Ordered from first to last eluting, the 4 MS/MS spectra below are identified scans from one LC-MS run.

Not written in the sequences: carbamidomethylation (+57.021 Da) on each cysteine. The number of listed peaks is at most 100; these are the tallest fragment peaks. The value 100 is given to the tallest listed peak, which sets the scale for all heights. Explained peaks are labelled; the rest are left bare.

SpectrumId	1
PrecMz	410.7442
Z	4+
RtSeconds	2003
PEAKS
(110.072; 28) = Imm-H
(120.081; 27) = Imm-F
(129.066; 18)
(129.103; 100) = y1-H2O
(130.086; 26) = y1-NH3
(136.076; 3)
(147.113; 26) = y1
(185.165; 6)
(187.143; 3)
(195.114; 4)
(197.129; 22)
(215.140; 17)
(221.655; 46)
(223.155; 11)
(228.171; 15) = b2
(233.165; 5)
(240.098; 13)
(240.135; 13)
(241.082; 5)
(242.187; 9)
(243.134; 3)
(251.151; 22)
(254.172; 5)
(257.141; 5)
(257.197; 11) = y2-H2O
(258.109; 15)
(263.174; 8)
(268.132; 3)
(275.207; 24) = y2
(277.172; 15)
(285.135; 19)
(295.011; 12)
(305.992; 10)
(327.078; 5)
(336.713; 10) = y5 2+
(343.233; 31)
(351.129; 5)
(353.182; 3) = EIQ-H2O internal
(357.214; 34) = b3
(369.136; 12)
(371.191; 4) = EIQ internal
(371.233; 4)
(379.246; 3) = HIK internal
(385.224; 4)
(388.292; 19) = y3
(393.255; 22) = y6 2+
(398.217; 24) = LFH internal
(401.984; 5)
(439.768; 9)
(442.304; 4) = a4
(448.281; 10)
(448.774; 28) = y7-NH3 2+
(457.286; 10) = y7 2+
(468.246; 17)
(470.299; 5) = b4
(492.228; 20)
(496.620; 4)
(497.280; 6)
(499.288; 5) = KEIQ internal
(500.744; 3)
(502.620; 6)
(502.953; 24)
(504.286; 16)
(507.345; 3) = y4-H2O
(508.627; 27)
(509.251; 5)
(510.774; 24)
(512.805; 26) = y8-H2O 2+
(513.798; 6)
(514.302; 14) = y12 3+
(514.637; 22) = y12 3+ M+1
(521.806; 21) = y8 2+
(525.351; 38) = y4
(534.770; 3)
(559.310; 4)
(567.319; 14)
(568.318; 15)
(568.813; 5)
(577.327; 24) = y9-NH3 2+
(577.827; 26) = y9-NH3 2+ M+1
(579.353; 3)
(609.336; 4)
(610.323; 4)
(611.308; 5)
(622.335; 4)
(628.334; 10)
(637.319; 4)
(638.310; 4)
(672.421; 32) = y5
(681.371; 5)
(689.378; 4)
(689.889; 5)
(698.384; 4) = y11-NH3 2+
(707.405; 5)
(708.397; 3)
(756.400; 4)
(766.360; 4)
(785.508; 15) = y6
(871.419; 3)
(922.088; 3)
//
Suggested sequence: VKEIQEQLFHIKK
Probability: 99%

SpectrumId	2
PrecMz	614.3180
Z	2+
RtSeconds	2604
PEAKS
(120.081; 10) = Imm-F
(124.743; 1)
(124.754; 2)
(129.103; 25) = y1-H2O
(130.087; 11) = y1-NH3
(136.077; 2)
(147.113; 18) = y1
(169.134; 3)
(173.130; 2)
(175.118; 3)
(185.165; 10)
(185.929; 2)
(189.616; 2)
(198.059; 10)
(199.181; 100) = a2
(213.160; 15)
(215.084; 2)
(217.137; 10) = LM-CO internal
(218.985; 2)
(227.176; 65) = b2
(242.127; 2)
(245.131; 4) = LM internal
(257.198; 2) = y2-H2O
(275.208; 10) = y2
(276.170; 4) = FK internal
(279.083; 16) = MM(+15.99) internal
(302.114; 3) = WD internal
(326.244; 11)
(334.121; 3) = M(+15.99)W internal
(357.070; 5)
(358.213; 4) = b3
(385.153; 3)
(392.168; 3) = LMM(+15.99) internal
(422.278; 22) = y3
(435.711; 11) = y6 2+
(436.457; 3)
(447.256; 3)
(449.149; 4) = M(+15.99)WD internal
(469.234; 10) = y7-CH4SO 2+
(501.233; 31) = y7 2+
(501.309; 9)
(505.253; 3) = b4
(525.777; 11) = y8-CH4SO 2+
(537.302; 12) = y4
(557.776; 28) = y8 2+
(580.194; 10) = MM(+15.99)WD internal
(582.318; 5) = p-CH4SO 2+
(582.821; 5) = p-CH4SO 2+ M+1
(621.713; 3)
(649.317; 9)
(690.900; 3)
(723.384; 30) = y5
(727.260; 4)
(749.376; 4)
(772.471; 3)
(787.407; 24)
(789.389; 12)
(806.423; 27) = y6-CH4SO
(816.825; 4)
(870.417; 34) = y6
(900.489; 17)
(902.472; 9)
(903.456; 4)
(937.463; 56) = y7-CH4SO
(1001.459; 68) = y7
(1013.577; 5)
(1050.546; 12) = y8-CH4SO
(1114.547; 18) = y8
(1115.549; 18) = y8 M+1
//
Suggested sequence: ILMM(+15.99)WDFKK
Probability: 99%

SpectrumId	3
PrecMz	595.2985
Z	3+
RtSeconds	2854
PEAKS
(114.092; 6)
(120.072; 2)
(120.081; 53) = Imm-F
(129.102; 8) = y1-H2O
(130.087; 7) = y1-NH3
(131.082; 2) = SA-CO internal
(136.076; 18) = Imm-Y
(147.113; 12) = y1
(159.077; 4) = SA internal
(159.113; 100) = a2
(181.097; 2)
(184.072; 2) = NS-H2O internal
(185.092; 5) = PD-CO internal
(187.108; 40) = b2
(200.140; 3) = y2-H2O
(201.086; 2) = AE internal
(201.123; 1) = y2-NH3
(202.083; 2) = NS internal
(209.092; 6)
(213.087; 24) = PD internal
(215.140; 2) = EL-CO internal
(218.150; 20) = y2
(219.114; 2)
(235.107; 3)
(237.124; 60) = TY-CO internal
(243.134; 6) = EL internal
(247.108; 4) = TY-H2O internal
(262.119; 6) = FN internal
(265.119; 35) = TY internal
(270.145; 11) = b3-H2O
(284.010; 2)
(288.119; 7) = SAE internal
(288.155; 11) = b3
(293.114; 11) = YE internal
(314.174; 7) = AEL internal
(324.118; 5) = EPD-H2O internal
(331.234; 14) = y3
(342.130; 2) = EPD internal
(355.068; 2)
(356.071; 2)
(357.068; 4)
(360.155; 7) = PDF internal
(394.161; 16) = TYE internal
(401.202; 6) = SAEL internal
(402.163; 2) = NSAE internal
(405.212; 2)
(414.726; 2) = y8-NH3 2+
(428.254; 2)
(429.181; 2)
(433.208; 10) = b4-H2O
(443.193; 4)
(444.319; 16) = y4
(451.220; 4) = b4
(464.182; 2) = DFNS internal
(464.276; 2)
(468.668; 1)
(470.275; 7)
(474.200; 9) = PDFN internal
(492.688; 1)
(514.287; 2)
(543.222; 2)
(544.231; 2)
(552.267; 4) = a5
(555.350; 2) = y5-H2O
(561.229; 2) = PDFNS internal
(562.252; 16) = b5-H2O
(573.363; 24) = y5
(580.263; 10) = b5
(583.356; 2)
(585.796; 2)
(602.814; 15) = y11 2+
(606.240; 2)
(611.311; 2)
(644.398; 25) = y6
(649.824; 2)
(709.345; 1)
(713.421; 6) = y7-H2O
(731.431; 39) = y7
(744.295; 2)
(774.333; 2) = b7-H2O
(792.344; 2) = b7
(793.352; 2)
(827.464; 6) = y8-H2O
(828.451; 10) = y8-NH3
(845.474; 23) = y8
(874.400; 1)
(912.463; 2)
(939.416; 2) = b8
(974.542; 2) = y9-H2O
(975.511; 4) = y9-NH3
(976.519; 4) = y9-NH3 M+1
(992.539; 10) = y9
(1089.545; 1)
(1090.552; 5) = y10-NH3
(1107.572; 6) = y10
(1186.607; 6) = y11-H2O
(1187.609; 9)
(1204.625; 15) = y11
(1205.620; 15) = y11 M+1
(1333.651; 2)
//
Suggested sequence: SVTYEPDFNSAELLAK
Probability: 99%

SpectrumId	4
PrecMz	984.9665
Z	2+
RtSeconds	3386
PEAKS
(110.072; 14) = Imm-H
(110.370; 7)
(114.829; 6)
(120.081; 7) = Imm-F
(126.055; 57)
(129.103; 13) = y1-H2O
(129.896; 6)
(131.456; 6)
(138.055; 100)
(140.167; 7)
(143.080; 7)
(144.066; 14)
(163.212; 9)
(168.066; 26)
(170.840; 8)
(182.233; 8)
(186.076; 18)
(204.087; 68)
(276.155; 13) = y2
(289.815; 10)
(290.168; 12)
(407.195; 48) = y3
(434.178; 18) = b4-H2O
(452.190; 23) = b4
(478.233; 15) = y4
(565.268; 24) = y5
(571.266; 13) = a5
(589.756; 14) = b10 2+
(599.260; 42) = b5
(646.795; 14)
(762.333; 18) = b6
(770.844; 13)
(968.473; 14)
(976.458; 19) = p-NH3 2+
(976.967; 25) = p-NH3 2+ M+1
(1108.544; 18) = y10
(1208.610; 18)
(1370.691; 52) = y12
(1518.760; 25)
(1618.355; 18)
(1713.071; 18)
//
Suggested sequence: ENAHFYVADMIISAMEK
Probability: 99%

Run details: The origin of the sample is Homo sapiens. Proteins were digested with trypsin. Fragmentation type: HCD.